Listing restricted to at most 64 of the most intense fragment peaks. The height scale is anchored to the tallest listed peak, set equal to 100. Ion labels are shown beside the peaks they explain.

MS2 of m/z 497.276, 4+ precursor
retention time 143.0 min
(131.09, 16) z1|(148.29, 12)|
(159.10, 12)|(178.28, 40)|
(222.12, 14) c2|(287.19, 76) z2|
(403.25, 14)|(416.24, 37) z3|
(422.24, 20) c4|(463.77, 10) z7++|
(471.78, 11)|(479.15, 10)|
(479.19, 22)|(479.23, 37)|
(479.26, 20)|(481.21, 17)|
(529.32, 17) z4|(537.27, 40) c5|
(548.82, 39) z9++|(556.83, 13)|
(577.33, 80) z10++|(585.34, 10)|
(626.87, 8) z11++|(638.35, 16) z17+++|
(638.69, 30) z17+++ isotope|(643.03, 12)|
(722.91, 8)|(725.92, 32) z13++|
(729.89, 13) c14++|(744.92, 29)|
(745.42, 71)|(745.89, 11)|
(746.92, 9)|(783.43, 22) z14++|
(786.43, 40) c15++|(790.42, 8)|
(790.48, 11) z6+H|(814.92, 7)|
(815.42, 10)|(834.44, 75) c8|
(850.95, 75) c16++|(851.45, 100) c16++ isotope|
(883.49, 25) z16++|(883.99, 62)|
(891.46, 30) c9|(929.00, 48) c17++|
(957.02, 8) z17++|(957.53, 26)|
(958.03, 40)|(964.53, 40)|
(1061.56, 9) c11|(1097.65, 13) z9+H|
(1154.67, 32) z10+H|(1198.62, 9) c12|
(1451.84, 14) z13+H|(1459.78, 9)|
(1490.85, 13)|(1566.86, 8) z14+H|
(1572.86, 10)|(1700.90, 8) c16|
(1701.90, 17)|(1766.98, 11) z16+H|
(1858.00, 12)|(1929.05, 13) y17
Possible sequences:
#1 GFLSDTPVGVAHFILERK (99%)
PTMs: none | Elemental formula: C92H144N24O25 | Cleavages seen: 13 of 17 | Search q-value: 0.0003 | Source protein: IQ motif and SEC7 domain-containing protein 2 (Iqsec2, Q5DU25) | Species: Mus musculus | Precursor neutral mass: 1985.075 Da

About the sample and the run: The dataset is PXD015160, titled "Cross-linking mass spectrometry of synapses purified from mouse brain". Sample origin: Mus musculus. Sample details: material: hippocampal synaptosomes; treatment: DSSO cross-linking. The proteins underwent trypsin digestion. Instrument: LTQ Orbitrap, ETD.